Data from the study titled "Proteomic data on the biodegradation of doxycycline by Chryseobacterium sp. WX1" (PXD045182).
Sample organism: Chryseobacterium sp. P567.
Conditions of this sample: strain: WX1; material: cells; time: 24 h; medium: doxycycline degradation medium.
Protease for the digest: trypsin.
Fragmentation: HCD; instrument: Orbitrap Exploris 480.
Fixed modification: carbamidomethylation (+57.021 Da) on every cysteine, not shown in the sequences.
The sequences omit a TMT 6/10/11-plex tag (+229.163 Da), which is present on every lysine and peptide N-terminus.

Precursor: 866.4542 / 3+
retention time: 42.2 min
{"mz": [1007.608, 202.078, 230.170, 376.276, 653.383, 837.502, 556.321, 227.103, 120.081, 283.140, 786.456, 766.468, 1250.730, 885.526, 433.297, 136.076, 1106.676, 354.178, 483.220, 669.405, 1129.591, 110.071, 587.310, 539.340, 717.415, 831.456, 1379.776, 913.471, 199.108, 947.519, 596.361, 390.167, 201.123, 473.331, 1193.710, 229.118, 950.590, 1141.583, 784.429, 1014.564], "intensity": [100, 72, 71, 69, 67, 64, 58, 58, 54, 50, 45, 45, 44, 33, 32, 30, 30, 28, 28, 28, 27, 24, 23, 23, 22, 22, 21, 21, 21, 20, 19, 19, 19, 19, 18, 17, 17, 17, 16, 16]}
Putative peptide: IEVGSAVEDLDVDIEDIPVQGR (prob. 0.90)
Molecular formula: C109[13C]4H186N27[15N]O41
Precursor error: -1.0 ppm
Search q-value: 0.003
Order not fixed by the main ion series: I1-A6, L10-V12, D13-I14, P18-R22
Interpreted peaks:
m/z 230.17: tag ion
m/z 556.32: y5
m/z 669.41: y6
m/z 784.43: y7
m/z 786.46: b6
m/z 885.53: b7
m/z 913.47: y8
m/z 1014.56: b8
m/z 1129.59: b9
m/z 1141.58: y10